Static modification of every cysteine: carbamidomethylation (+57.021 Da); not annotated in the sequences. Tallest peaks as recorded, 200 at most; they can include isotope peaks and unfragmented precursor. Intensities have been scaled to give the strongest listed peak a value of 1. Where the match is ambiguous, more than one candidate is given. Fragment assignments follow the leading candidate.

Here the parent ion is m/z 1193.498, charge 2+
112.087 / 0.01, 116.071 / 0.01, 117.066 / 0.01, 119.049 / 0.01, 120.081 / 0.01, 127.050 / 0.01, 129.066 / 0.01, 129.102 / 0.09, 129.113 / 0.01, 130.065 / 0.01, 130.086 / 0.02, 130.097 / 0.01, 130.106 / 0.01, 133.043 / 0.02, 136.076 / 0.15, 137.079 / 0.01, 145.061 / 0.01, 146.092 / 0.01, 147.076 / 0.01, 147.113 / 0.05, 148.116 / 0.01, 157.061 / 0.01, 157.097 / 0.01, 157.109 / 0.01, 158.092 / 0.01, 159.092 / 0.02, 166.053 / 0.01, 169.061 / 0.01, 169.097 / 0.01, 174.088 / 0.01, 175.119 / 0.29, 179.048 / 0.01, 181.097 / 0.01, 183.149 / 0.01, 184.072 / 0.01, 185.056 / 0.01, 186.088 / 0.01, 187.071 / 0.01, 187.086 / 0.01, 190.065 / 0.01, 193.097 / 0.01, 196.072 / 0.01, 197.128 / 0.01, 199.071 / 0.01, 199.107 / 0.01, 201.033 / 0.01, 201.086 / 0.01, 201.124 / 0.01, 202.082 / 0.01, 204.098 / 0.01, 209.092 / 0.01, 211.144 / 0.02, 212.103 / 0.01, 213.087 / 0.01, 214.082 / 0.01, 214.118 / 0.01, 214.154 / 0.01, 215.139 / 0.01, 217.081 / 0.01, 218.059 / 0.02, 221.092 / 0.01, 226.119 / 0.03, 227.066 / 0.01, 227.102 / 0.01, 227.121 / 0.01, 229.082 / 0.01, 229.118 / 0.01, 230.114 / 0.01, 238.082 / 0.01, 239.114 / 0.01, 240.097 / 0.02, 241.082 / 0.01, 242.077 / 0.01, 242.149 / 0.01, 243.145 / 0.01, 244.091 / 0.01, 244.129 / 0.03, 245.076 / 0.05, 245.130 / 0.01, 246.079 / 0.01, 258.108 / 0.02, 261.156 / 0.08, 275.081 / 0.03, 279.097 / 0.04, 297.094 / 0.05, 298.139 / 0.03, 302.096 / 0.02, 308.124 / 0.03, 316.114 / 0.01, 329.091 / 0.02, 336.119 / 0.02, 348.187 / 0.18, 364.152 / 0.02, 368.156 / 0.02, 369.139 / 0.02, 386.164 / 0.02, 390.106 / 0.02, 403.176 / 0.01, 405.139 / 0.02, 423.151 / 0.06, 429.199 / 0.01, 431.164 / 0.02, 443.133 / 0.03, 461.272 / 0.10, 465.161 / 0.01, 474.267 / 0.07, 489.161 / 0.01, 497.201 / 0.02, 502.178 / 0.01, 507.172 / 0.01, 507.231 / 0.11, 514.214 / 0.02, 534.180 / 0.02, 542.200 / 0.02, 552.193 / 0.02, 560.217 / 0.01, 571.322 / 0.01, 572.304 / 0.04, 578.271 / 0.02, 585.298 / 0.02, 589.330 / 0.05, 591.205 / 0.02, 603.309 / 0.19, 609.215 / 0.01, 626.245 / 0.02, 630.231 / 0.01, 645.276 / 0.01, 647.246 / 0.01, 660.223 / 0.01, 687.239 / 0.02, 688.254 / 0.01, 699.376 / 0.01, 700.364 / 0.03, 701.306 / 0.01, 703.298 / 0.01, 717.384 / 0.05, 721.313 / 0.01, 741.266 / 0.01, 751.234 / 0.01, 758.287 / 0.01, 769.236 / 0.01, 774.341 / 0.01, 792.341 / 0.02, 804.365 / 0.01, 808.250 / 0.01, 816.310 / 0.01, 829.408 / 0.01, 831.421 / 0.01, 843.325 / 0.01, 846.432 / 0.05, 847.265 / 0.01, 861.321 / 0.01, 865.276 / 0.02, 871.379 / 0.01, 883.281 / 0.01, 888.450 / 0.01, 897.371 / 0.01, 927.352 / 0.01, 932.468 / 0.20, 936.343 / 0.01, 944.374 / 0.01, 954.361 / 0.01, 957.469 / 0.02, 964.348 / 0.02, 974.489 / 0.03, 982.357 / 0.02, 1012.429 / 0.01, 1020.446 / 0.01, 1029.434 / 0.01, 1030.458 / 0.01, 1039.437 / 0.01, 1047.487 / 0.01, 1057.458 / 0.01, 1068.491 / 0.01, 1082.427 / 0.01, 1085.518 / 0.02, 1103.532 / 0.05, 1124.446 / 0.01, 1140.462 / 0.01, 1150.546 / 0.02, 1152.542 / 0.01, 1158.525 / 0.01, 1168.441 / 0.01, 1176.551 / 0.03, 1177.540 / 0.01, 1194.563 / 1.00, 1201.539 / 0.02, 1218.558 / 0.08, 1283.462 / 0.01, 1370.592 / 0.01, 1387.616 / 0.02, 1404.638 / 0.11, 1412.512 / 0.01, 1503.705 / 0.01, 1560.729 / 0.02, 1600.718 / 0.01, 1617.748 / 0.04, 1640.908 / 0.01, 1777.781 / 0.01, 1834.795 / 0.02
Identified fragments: 147.113: y1 +K | 261.156: y2 +N | 348.187: y3 +S | 461.272: y4 +L | 589.330: y5 +Q | 717.384: y6 +Q | 846.432: y7 +E | 974.489: y8 +Q | 1103.532: y9 +E | 1218.558: y10 +D | 1404.638: y11 +W | 1503.705: y12 +V | 1560.729: y13 +G | 1617.748: y14 +G | 1777.781: y15 +C | 1834.795: y16 +G | 145.061: b2 +SG | 308.124: b3 +Y | 423.151: b4 +D | 552.193: b5 +E | 609.215: b6 +G | 883.281: b9 +CGG | 982.357: b10 +V | 1168.441: b11 +W | 1283.462: b12 +D | 1412.512: b13 +E | 129.102: y1-H2O | 130.086: y1-NH3 | 243.145: y2-H2O | 244.129: y2-NH3 | 571.322: y5-H2O | 572.304: y5-NH3 | 699.376: y6-H2O | 700.364: y6-NH3 | 829.408: y7-NH3 | 957.469: y8-NH3 | 1085.518: y9-H2O | 1201.539: y10-NH3 | 1387.616: y11-NH3 | 1600.718: y14-NH3 | 127.050: b2-H2O | 405.139: b4-H2O | 534.180: b5-H2O | 591.205: b6-H2O | 751.234: b7-H2O | 808.250: b8-H2O | 865.276: b9-H2O | 964.348: b10-H2O | 117.066: a2 | 954.361: a10 | 157.097: internal GV | 169.061: internal EG-H2O | 174.088: internal SN-CO | 184.072: internal SN-H2O | 187.071: internal EG | 190.065: internal GC-CO | 193.097: internal GY-CO | 201.124: internal LS | 202.082: internal SN | 214.118: internal GGV | 214.154: internal QL-CO | 217.081: internal DE-CO | 218.059: internal GC | 221.092: internal GY | 227.066: internal DE-H2O | 230.114: internal EQ-CO | 240.097: internal EQ-H2O | 242.149: internal QL | 245.076: internal DE | 258.108: internal EQ | 275.081: internal GCG | 279.097: internal YD | 302.096: internal DEG | 336.119: internal GYD | 368.156: internal QEQ-H2O | 386.164: internal QEQ | 465.161: internal GYDE | 502.178: internal DEQE | 133.043: immonium C(cam) | 136.076: immonium Y | 159.092: immonium W | 137.079: immonium Y 13C | 148.116: y1 13C | 245.130: y2-NH3 13C | 246.079: internal DE 13C
Rank 1: SGYDEGCGGVWDEQEQQLSNK (99%)
Modified residues: only the fixed ones
Formula: C98H144N28O40S
Calculated monoisotopic mass: 2384.9815 Da
Explained intensity: 43%
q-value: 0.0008
Observed mass: 2384.981 Da
Order not shown by the fragments: S1-G2

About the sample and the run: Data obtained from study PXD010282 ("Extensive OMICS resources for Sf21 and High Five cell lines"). Species in the dataset: Spodoptera frugiperda and Trichoplusia ni. Recorded for this sample: strain: Sf21; material: cells; extract: tryptic peptides, high pH reversed-phase prefractionated; method: MaxQuant Andromeda peak list, HCD FTMS. The digestion used trypsin. Fragment peaks have been charge-reduced to 1+ wherever their charge could be determined.